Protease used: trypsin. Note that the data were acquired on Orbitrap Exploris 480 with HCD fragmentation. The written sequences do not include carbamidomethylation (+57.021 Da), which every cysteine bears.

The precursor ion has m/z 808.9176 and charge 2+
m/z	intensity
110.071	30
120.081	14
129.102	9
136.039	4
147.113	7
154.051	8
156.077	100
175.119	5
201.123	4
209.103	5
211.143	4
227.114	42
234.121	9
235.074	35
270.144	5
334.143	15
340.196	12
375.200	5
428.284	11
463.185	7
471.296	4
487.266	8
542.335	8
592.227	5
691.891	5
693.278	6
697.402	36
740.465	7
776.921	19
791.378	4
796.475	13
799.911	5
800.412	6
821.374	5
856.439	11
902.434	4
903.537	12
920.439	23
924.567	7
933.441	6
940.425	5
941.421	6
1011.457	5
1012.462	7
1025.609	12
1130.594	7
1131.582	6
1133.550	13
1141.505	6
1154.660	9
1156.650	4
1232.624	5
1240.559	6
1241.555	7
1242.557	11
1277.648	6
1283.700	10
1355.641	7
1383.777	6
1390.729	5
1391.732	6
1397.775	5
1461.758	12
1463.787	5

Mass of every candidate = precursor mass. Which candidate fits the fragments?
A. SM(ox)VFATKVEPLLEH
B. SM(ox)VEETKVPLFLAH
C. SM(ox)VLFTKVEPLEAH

Option: B; peptide: SM(ox)VEETKVPLFLAH. The number of matched b and y ions is 6 for A, 21 for B and 8 for C.

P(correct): 99%
Ions assigned: y1 +H (156.077), y2 +A (227.114), y3 +L (340.196), y4 +F (487.266), y6 +PL (697.402), y7 +V (796.475), y8 +K (924.567), y9 +T (1025.609), y10 +E (1154.660), y11 +E (1283.700), y12²⁺ +V (691.891), b2 +SM(ox) (235.074), b3 +V (334.143), b4 +E (463.185), b5 +E (592.227), b6 +T (693.278), b7 +K (821.374), b8 +V (920.439), b11 +PLF (1277.648), b12 +L (1390.729), b13 +A (1461.758), y2-H2O (209.103), b3-CH4SO (270.144), b8-CH4SO (856.439), b8-H2O (902.434), b13-CH4SO (1397.775), p-CH4SO²⁺ (776.921), p-H2O²⁺ (799.911), p-NH3²⁺ (800.412), internal PL (211.143), internal PLFL (471.296), internal PLFLA (542.335), Imm-H (110.071), Imm-F (120.081), b12 13C (1391.732)